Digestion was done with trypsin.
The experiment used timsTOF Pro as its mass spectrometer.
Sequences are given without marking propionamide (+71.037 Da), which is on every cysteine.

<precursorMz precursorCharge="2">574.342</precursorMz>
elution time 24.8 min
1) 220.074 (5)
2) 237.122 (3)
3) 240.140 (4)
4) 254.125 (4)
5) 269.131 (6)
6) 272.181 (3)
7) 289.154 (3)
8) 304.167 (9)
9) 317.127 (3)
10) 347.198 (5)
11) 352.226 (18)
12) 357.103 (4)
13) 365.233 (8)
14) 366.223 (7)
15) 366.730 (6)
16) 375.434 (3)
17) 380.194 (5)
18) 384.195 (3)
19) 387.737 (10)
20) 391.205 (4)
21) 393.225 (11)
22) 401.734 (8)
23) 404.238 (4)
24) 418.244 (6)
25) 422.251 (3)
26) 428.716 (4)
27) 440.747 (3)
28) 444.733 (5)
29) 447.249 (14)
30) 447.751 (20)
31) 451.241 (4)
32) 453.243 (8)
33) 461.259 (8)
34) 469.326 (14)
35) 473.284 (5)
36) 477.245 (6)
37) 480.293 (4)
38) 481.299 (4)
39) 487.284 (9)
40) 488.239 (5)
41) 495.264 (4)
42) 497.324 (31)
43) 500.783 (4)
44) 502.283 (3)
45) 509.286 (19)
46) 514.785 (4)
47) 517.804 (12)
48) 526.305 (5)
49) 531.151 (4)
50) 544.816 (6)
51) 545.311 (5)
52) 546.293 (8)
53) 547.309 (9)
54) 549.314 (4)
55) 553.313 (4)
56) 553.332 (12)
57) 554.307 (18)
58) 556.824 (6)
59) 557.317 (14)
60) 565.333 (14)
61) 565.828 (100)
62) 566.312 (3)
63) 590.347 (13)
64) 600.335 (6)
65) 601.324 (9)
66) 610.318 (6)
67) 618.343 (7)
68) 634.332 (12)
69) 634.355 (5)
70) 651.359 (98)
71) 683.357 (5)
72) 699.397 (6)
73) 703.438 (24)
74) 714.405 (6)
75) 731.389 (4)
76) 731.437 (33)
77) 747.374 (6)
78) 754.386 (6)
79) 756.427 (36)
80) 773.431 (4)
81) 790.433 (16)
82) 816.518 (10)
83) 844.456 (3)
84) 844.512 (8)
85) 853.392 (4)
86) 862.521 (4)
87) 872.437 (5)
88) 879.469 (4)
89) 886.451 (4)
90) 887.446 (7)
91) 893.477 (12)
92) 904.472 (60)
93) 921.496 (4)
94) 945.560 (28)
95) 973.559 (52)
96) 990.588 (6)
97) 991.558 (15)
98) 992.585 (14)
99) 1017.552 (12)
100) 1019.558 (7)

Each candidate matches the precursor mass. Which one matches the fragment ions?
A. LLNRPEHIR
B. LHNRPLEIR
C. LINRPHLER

It is C, LINRPHLER. Matching b and y ions: 9 for A, 6 for B and 13 for C.

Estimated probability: 99%
Fragment annotation: 304.167 y(2) | 554.307 y(4) | 651.359 y(5) | 404.238 y(6)^2 | 921.496 y(7) | 461.259 y(7)^2 | 517.804 y(8)^2 | 497.324 b(4) | 731.437 b(6) | 366.223 b(6)^2 | 844.512 b(7) | 973.559 b(8) | 487.284 b(8)^2 | 634.332 y(5)-17 | 790.433 y(6)-17 | 904.472 y(7)-17 | 1017.552 y(8)-17 | 509.286 y(8)-17^2 | 480.293 b(4)-17 | 714.405 b(6)-17 | 469.326 a(4) | 703.438 a(6) | 565.333 precursor-18^2 | 565.828 precursor-17^2 | 380.194 int(HLE)